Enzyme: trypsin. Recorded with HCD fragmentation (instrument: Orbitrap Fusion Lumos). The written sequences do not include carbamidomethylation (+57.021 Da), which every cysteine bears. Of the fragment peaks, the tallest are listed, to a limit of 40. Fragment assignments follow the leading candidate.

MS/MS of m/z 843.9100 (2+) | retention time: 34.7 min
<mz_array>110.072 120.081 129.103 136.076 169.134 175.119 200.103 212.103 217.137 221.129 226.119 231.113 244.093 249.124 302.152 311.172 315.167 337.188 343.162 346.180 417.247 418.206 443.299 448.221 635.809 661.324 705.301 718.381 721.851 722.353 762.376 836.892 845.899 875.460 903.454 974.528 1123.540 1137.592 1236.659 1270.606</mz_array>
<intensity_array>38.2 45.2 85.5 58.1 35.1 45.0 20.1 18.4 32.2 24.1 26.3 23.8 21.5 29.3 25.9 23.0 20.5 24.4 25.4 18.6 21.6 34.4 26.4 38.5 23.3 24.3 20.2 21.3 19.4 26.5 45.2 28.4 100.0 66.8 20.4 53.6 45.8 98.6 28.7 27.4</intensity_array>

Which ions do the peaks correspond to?
- y_1, 175.12
- y_3, 417.25
- y_7, 903.45
- y_9, 1123.54
- y_10, 1270.61
- y_10^2+, 635.81
- y_12^2+, 721.85
- b_3, 346.18
- a_2, 217.14
- imm F, 120.08
- imm Y, 136.08
- y_12^2+ iso1, 722.35

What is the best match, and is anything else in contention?
LMTAFGYNKEDIER
Match probability: 0.99
Looks chimeric with: FTAQVYVLTKDEGGR/2 at m/z 842.44, with b_2 249.12, y_4 418.21, b_4 448.22, y_6 661.32, y_7 762.38, y_8 875.46, y_9 974.53, y_10 1137.59, y_11 1236.66